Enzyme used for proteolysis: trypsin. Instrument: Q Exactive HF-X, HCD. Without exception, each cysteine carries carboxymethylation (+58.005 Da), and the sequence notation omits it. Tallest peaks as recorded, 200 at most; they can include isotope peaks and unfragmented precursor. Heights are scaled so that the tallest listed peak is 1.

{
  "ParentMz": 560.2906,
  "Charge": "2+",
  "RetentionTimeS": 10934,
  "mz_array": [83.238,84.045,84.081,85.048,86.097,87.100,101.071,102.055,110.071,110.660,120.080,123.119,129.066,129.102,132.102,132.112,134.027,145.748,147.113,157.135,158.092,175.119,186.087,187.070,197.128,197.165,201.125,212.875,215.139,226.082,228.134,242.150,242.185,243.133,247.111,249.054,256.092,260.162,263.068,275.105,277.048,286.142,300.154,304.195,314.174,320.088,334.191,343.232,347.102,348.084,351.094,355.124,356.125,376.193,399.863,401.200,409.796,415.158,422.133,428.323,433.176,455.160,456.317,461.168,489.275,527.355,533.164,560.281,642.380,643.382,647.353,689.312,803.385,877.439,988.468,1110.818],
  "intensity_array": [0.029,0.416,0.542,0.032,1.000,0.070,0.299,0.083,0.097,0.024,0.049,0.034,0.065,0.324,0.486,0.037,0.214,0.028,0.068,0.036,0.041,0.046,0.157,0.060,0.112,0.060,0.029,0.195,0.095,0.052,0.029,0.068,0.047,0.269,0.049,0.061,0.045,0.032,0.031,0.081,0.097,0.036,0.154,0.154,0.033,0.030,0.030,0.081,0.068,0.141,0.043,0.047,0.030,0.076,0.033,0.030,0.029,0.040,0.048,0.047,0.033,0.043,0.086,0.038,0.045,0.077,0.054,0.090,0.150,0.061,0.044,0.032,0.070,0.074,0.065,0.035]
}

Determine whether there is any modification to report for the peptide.
Nope.

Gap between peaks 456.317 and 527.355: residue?
Spacing 71.038 -> alanine (A), residue mass 71.037.

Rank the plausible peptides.
1. KITIADCGQL, probability 99%

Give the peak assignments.
* 84.045 = Q-NH3 immonium
* 84.081 = K-NH3 immonium
* 85.048 = Q-NH3 immonium M+1
* 86.097 = L/I immonium
* 87.100 = L/I immonium M+1
* 101.071 = Q immonium
* 132.102 = y1
* 242.150 = y2-H2O
* 242.185 = b2
* 243.133 = y2-NH3
* 260.162 = y2
* 300.154 = y3-NH3
* 343.232 = b3
* 347.102 = CGQ internal
* 348.084 = ADC internal
* 401.200 = TIAD internal
* 428.323 = a4
* 456.317 = b4
* 461.168 = y4-NH3
* 527.355 = b5
* 642.380 = b6
* 643.382 = b6 M+1
* 803.385 = b7
* 988.468 = b9

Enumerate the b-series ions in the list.
b2, b3, b4, b5, b6, b7 and b9.